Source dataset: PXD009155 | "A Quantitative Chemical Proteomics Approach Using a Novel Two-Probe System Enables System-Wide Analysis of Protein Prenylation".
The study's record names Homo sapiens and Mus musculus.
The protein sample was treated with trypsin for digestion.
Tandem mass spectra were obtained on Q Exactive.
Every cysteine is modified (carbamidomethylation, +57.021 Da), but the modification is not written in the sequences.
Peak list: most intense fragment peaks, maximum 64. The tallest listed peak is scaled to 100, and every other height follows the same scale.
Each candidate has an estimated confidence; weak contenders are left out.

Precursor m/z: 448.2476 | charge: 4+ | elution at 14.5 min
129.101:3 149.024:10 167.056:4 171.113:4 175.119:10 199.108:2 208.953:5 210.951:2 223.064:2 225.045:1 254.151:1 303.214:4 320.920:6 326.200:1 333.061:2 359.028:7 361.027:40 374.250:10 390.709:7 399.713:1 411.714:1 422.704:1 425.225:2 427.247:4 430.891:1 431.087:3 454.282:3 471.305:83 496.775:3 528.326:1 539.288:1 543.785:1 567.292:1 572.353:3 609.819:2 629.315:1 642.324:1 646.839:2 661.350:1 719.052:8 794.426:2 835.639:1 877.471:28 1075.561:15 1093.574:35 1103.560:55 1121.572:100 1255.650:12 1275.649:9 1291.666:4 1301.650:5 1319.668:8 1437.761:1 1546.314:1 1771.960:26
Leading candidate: EAVREGRPPEPTPAKR
Confidence in the match: 99%
Modifications: none; Theoretical neutral mass: 1788.9595 Da; Bonds covered: 9 of 15; Source protein: Serine/arginine repetitive matrix protein 2 (SRRM2, Q9UQ35)
What each peak is:
129.101 3 ?
149.024 10 ?
167.056 4 ?
171.113 4 internal-AV
175.119 10 y1
199.108 2 internal-PT
208.953 5 ?
210.951 2 ?
223.064 2 ?
225.045 1 ?
254.151 1 ?
303.214 4 y2
320.920 6 ?
326.200 1 y6-H2O++
333.061 2 ?
359.028 7 ?
361.027 40 ?
374.250 10 y3
390.709 7 b7-H2O++
399.713 1 b7++
411.714 1 ?
422.704 1 ?
425.225 2 ?
427.247 4 ?
430.891 1 ?
431.087 3 ?
454.282 3 y4-NH3
471.305 83 y4
496.775 3 b9++
528.326 1 ?
539.288 1 b15+++
543.785 1 ?
567.292 1 b5-H2O
572.353 3 y5
609.819 2 b11++
629.315 1 ?
642.324 1 b6
646.839 2 ?
661.350 1 ?
719.052 8 ?
794.426 2 ?
835.639 1 ?
877.471 28 b8-H2O
1075.561 15 ?
1093.574 35 a10
1103.560 55 b10-H2O
1121.572 100 b10
1255.650 12 ?
1275.649 9 ?
1291.666 4 ?
1301.650 5 b12-H2O
1319.668 8 b12
1437.761 1 ?
1546.314 1 ?
1771.960 26 ?